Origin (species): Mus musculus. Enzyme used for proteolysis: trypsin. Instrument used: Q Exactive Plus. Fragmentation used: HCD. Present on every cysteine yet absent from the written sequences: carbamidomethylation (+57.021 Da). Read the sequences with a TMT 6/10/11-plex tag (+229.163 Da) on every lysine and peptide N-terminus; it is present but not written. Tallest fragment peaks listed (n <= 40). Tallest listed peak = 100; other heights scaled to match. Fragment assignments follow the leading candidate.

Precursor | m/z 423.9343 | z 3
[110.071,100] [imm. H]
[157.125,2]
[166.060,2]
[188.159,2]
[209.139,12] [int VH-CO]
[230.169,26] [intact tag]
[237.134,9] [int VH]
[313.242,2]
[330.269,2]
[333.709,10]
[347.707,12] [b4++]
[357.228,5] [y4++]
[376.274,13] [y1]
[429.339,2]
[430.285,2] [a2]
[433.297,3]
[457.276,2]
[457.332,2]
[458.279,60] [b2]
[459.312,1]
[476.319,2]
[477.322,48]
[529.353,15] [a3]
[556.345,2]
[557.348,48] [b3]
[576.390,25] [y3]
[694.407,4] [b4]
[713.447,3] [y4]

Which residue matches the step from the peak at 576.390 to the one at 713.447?
Peak-to-peak difference 137.057; matches histidine (H), residue mass 137.059.

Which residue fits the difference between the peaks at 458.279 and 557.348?
Observed 99.069, residue mass 99.068, matched to valine (V).

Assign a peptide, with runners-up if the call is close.
DLVHSLK
Posterior probability: 85%

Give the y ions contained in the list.
y1, y3 and y4.

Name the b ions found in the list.
b2, b3 and b4.